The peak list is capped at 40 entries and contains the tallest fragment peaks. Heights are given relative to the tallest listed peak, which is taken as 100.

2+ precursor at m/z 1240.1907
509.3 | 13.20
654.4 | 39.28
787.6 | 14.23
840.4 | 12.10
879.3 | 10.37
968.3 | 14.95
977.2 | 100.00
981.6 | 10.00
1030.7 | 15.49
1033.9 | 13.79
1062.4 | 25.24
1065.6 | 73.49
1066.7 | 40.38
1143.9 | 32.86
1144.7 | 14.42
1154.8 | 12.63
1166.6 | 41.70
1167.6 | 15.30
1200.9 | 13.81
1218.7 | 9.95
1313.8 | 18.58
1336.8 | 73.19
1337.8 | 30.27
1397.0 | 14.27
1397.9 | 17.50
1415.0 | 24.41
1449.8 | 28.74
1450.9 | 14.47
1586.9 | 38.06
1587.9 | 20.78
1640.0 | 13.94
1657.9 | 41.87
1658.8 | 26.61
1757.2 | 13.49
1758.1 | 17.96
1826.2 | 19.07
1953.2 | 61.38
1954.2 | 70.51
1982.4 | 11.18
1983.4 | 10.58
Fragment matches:
654.4  y6+
840.4  y8+ +SV
1065.6  y10+ +PQ
1166.6  y11+ +T
1336.8  y13+ +GL
1449.8  y14+ +L
1586.9  y15+ +H
1657.9  y16+ +A
1757.2  y17+ +V
879.3  y17++
1953.2  y19+ +PV
977.2  y19++
1033.9  y20++ +I
1062.4  y21++ +G
1030.7  b11+
1143.9  b12+ +L
1200.9  b13+ +G
1313.8  b14+ +L
1415.0  b15+ +T
1826.2  b19+
1982.4  b21+ +GV
968.3  y19-H2O++
509.3  b6-H2O+
1397.0  b15-H2O+
1397.9  b15-NH3+
1640.0  b17+ or y16-H2O+
1066.7  y10+ 13C
1167.6  y11+ 13C
1337.8  y13+ 13C
1450.9  y14+ 13C
1587.9  y15+ 13C
1658.8  y16+ 13C
1758.1  y17+ 13C
1954.2  y19+ 13C
1983.4  b21+ 13C
Leading candidate: ATAIGIPVVAHLGLTPQSVGVMGYK
Reliability: 0.99
Modified residues: none
Formula: C113H187N29O31S
Calculated monoisotopic mass: 2478.3669 Da
Backbone bonds with an ion: 14 of 24
From protein: 3-methyl-2-oxobutanoate hydroxymethyltransferase (panB, A6QK86)
Species: Staphylococcus aureus

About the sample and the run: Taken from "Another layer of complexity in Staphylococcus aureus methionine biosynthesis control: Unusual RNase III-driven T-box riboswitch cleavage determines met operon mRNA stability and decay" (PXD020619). This sample is of Staphylococcus aureus subsp. aureus str. Newman origin. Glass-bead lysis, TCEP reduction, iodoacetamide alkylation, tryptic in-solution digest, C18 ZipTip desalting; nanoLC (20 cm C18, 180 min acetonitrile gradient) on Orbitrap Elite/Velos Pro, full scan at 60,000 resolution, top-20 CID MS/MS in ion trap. Proteins were subjected to digestion with trypsin. Fragment masses are of low resolution, good to about 0.5 m/z.